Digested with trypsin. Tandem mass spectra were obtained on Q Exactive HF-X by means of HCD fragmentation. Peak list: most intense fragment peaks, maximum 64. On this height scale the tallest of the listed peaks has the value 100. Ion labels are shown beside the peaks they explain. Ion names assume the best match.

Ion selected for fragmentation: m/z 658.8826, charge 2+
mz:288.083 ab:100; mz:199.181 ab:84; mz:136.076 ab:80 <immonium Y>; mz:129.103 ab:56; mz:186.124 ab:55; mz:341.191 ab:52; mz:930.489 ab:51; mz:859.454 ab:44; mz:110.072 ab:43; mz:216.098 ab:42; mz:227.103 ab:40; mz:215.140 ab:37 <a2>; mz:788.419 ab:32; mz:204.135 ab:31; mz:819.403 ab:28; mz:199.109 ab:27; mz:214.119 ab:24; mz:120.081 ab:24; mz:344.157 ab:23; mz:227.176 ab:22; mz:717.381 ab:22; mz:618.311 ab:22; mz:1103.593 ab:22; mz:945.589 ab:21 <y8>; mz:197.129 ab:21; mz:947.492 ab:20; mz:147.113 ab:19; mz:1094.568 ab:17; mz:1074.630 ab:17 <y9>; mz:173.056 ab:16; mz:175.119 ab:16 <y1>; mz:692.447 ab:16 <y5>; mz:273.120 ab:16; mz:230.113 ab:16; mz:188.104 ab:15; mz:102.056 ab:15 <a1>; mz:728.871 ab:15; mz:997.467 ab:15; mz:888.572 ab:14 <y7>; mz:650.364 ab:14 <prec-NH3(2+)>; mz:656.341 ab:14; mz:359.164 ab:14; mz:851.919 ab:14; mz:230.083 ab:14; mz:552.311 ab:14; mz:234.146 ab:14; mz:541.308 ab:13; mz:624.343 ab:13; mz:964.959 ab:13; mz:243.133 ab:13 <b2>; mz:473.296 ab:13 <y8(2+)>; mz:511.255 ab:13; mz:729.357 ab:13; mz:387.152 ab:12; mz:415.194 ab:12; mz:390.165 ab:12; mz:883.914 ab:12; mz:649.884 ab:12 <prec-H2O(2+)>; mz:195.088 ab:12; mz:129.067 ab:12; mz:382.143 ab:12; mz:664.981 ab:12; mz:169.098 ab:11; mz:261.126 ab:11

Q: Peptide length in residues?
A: 11 residues in total.

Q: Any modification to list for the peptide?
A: Nope.

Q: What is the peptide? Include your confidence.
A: ELEGPVLYLKR
Confidence: strong
Other candidates: none close
Likely also present: LINTGAAPEYM[+15.9949]AYQFKYDTVHGK (4+), giving y1 147.11; y2 204.14; b2 227.18; y3 341.19; y5 541.31; y6 656.34; y7 819.40; y8 947.49; y9 1094.57